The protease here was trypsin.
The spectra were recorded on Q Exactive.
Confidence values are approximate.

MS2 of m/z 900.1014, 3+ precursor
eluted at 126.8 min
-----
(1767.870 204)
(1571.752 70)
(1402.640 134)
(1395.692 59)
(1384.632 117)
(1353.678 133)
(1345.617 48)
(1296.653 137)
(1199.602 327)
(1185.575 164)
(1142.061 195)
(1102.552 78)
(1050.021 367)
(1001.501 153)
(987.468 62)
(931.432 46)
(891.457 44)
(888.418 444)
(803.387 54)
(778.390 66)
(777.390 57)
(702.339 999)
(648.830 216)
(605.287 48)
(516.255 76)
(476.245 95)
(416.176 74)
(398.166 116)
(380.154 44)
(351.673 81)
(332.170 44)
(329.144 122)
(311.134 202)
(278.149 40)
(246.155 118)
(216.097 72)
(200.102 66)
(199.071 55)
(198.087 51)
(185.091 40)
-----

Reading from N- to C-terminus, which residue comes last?
R, that is, arginine.

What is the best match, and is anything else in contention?
* EAQSPSPPHPVSMGPPTLWPETEAR (prob. 99%)

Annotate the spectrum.
y6 702.339, y7 888.418, y19++ 1050.021, y10 1199.602, y11++ 648.830, y16 1767.870, b3-H2O 311.134, y21++ 1142.061, y22++ 1185.575, y8 1001.501, y11 1296.653, b14 1402.640, y12 1353.678, b3 329.144, y2 246.155, b14-H2O 1384.632, b4-H2O 398.166, y4 476.245, y6++ 351.673, y9 1102.552, internal PSPPH 516.255, b4 416.176, internal QS 216.097, y14 1571.752, internal AQ 200.102, internal QS-H2O 198.087, b13 1345.617, y5 605.287, b9 931.432, internal PPH 332.170, internal SP 185.091

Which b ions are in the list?
b3, b4, b9, b13 and b14.

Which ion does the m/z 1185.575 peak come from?
m/z 1185.575, ion y22++, the last 22 residues (SPSPPHPVSMGPPTLWPETEAR), charge 2+.